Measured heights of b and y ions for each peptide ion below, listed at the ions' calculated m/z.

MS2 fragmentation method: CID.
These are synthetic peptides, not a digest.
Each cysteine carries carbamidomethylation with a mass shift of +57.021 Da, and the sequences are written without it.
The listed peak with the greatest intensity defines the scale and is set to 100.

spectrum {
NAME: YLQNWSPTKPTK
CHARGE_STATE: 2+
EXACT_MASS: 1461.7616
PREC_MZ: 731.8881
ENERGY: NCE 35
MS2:
> 248.16: 2 (y2)
> 277.15: 8 (b2)
> 345.21: 63 (y3)
> 405.21: 17 (b3)
> 473.31: 14 (y4)
> 519.26: 16 (b4)
> 574.36: 6 (y5)
> 593.81: 43 (y10++)
> 608.31: 3 (b10++)
> 650.36: 12 (y11++)
> 658.84: 6 (b11++)
> 671.41: 81 (y6)
> 705.34: 36 (b5)
> 758.44: 100 (y7)
> 792.37: 18 (b6)
> 889.42: 2 (b7)
> 944.52: 46 (y8)
> 990.47: 3 (b8)
> 1058.56: 60 (y9)
> 1118.56: 23 (b9)
> 1186.62: 16 (y10)
> 1215.62: 2 (b10)
> 1299.71: 2 (y11)
> 1316.66: 8 (b11)
}

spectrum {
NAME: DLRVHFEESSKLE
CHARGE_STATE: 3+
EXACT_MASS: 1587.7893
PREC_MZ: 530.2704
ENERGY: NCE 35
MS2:
> 148.06: 1 (y1)
> 193.11: 1 (b3++)
> 195.12: 2 (y3++)
> 229.12: 2 (b2)
> 261.14: 17 (y2)
> 282.16: 1 (y5++)
> 311.18: 31 (b5++)
> 346.68: 3 (y6++)
> 384.71: 50 (b6++)
> 385.22: 50 (b3)
> 389.24: 6 (y3)
> 411.20: 4 (y7++)
> 449.23: 83 (b7++)
> 476.27: 23 (y4)
> 484.29: 21 (b4)
> 484.73: 21 (y8++)
> 513.75: 29 (b8++)
> 553.26: 6 (y9++)
> 557.27: 18 (b9++)
> 563.30: 27 (y5)
> 600.79: 12 (b10++)
> 621.35: 100 (b5)
> 664.83: 50 (b11++)
> 680.85: 13 (y11++)
> 692.35: 49 (y6)
> 721.38: 63 (b12++)
> 737.39: 1 (y12++)
> 768.42: 8 (b6)
> 821.39: 31 (y7)
> 897.46: 5 (b7)
> 968.46: 9 (y8)
> 1026.50: 4 (b8)
> 1105.52: 1 (y9)
> 1113.53: 2 (b9)
> 1200.56: 3 (b10)
> 1328.66: 1 (b11)
}

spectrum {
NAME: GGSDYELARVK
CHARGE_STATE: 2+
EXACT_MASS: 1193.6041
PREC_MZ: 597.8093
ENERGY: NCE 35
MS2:
> 202.08: 5 (b3)
> 246.18: 12 (y2)
> 293.71: 2 (y5++)
> 317.11: 17 (b4)
> 358.23: 2 (y6++)
> 402.28: 42 (y3)
> 439.76: 100 (y7++)
> 473.32: 73 (y4)
> 475.22: 14 (b9++)
> 480.17: 19 (b5)
> 497.27: 28 (y8++)
> 524.76: 3 (b10++)
> 540.79: 52 (y9++)
> 569.30: 24 (y10++)
> 586.40: 91 (y5)
> 609.22: 9 (b6)
> 715.45: 80 (y6)
> 722.30: 13 (b7)
> 793.34: 11 (b8)
> 878.51: 74 (y7)
> 949.44: 47 (b9)
> 993.54: 10 (y8)
> 1048.51: 51 (b10)
> 1080.57: 3 (y9)
}

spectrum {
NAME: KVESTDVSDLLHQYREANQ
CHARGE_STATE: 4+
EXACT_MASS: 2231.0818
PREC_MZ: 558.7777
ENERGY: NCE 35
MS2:
> 179.11: 1 (b3++)
> 228.17: 1 (b2)
> 261.12: 2 (y2)
> 273.15: 1 (b5++)
> 309.15: 1 (y5++)
> 330.66: 4 (b6++)
> 332.16: 1 (y3)
> 349.17: 1 (y8+++)
> 357.21: 7 (b3)
> 380.20: 15 (b7++)
> 386.86: 1 (y9+++)
> 390.69: 1 (y6++)
> 423.71: 16 (b8++)
> 442.23: 2 (b12+++)
> 444.25: 3 (b4)
> 454.71: 2 (y7++)
> 461.20: 1 (y4)
> 462.90: 3 (y11+++)
> 481.23: 7 (b9++)
> 484.92: 3 (b13+++)
> 491.91: 17 (y12+++)
> 523.24: 9 (y8++)
> 524.93: 18 (y13+++)
> 539.27: 9 (b14+++)
> 545.29: 9 (b5)
> 563.27: 1 (y14+++)
> 579.79: 22 (y9++)
> 591.30: 5 (b15+++)
> 594.31: 3 (b11++)
> 617.30: 2 (y5)
> 625.97: 5 (y16+++)
> 634.32: 2 (b16+++)
> 636.33: 9 (y10++)
> 658.00: 9 (b17+++)
> 660.32: 56 (b6)
> 693.84: 28 (y11++)
> 702.00: 41 (y18+++)
> 726.87: 2 (b13++)
> 737.36: 100 (y12++)
> 759.39: 17 (b7)
> 780.36: 2 (y6)
> 786.89: 14 (y13++)
> 808.40: 1 (b14++)
> 844.41: 6 (y14++)
> 846.42: 2 (b8)
> 886.45: 1 (b15++)
> 908.42: 1 (y7)
> 938.45: 1 (y16++)
> 961.45: 4 (b9)
> 986.49: 1 (b17++)
> 1043.51: 1 (b18++)
> 1045.48: 1 (y8)
> 1074.53: 1 (b10)
> 1158.57: 1 (y9)
> 1271.65: 1 (y10)
}